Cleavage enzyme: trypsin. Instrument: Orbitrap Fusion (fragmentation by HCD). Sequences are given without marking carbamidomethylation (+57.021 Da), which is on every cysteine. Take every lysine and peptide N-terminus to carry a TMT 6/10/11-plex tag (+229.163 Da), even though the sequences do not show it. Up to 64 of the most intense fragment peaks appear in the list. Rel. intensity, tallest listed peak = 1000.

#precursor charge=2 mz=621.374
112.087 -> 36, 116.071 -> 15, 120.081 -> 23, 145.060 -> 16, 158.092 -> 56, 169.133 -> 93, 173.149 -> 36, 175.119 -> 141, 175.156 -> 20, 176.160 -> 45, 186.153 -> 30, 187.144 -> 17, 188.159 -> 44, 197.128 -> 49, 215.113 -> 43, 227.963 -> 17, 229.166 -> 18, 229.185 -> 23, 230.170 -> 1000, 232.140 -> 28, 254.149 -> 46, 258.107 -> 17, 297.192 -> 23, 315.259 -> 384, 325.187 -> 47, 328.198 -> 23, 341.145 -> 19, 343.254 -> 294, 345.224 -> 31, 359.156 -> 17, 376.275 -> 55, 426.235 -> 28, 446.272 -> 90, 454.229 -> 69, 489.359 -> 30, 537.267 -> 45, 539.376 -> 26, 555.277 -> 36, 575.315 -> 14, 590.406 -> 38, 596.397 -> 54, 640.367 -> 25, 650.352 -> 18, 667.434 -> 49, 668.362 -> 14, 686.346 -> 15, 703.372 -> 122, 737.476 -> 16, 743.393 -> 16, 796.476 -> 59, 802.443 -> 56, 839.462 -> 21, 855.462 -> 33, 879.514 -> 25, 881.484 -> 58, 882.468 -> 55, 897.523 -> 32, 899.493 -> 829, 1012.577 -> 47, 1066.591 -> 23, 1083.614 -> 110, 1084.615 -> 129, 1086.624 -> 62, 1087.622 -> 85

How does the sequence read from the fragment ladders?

Precursor m/z 621.374 at 2+ works out to 1240.733 Da neutral mass.

Starting from water plus a proton (19.018), the y series reads from the C-terminus:
y1 175.119: +156.101 = R
y2 232.140: +57.021 = G
y3 345.224: +113.084 = L/I
y4 446.272: +101.048 = T
y5 575.315: +129.043 = E
y? 703.372: +128.057 = a gap that could be Q, or A + G
y? 802.443: +99.071 = V
y? 899.493: +97.050 = P
Going from the last y ion to the whole peptide (MH+): 342.25 = L/I with the terminal +229.16

Reading the b ions from the N-terminus, with a proton (1.007) as the start:
b1 343.254: +342.247 = L/I with the terminal +229.16
b3 539.376: +196.122 = a gap that could be P + V
b4 596.397: +57.021 = G
b5 667.434: +71.037 = A
b6 796.476: +129.042 = E
b7 897.523: +101.047 = T
MH+ minus water minus the last b ion: 326.21 = a stretch of undetermined residues

Peptide: IPVGAETLGR | calculated mass: 1240.734 Da. The ladders do not distinguish L from I.

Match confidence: near certain, 99%
Explained peaks: 112.087 imm. R-NH3, 158.092 y1-NH3, 169.133 internal PV-CO, 175.119 y1, 197.128 internal PV, 215.113 y2-NH3, 230.170 tag ion, 232.140 y2, 254.149 internal PVG, 258.107 internal GAE, 315.259 a1, 325.187 internal PVGA, 328.198 y3-NH3, 343.254 b1, 345.224 y3, 359.156 internal GAET, 446.272 y4, 454.229 internal PVGAE, 539.376 b3, 555.277 internal PVGAET, 575.315 y5, 596.397 b4, 667.434 b5, 686.346 y7-NH3, 703.372 y7, 796.476 b6, 802.443 y8, 879.514 b7-H2O, 881.484 y9-H2O, 882.468 y9-NH3, 897.523 b7, 899.493 y9